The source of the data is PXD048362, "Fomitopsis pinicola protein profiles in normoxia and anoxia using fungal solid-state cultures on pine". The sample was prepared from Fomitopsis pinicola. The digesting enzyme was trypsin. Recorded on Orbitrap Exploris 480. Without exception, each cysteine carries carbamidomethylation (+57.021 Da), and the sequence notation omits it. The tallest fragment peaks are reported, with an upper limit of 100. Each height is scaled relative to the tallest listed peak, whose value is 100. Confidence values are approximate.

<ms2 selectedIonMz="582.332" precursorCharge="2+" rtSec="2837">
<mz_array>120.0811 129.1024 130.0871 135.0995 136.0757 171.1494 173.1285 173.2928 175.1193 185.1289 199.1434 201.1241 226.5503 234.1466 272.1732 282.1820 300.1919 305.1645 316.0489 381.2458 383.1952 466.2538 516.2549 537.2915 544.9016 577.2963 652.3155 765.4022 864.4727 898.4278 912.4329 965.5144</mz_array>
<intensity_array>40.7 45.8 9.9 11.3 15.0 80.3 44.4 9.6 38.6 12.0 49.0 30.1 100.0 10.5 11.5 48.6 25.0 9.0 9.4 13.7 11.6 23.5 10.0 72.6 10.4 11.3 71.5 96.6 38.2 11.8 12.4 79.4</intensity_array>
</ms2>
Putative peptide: VVTVIDAPGHR (prob. 99%)
Modified residues: none; Monoisotopic mass: 1162.6459 Da; Matched intensity: 67%; Neutral mass: 1162.649 Da; Termini: one end was not made by the enzyme; Residues whose order the peaks leave open: P8-H10
Ions assigned:
175.1193: y1 +R
466.2538: y4 +PGH
537.2915: y5 +A
652.3155: y6 +D
765.4022: y7 +I
864.4727: y8 +V
965.5144: y9 +T
199.1434: b2 +VV
300.1919: b3 +T
282.1820: b3-H2O
381.2458: b4-H2O
171.1494: a2
173.1285: internal-VT-CO
201.1241: internal-VT